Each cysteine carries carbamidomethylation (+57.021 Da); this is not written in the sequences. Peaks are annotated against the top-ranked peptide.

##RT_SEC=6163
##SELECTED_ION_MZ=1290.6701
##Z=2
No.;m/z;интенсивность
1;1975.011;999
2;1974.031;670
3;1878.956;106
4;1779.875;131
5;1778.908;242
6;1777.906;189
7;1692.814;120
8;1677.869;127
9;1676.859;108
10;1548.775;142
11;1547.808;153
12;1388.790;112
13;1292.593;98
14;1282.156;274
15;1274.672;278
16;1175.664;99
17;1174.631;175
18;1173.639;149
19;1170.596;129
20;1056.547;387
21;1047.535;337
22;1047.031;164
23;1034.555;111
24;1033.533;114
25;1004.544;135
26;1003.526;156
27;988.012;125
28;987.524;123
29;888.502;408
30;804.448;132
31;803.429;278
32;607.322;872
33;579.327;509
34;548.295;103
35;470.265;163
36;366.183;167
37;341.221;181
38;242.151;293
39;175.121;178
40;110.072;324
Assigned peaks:
- 175.12: y_1 +R
- 548.30: y_4 +EMI
- 888.50: y_7 +LVQ
- 1003.53: y_8 +D
- 1173.64: y_10 +GL
- 1274.67: y_11 +T
- 1547.81: y_13 +CI
- 1676.86: y_14 +E
- 1777.91: y_15 +T
- 1974.03: y_17 +PV
- 987.52: y_17^2
- 242.15: b_2 +LQ
- 341.22: b_3 +V
- 470.27: b_4 +E
- 607.32: b_5 +H
- 803.43: b_7 +PV
- 1033.53: b_9 +TE
- 1692.81: b_15
- 1047.03: y_18-18^2
- 1047.54: y_18-17^2
- 579.33: a_5
- 1282.16: precursor-17^2
- 366.18: int. VEH
- 110.07: immonium H
- 1677.87: y_14 iso1
- 1778.91: y_15 iso1
Ranking: {"LQVEHPVTECITGLDLVQEMIR": "99%"}
Intensity explained: 70%
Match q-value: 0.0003
Taxon: Homo sapiens
Measured neutral mass: 2579.326 Da
Order taken from the database: L1-Q2, P6-V7, C10-I11, G13-L14, L16-Q18, E19-I21

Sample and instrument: Origin (species): Homo sapiens. Conditions of this sample: material: RNA pull-down eluate; treatment: bait: biotinylated antisense HILPS RNA (control). Digest: trypsin. The instrument was Q Exactive, and the fragmentation method was HCD.